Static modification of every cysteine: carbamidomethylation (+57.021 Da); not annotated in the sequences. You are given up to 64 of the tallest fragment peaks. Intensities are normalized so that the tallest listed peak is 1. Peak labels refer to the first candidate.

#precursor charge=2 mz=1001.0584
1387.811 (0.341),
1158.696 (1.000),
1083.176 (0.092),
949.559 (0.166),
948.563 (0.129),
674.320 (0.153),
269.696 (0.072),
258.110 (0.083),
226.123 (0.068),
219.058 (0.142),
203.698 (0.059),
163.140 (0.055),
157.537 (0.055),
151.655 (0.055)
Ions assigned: 258.110 b(3), 948.563 y(8), 1158.696 y(10), 1387.811 y(12)
Shortlist: {"GEAVGSITQPLPSSYLIIR": "60%"}

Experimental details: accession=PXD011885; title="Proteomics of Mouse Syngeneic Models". The sample originates from Mus musculus. The proteins underwent trypsin digestion. These are HCD spectra acquired on Q Exactive.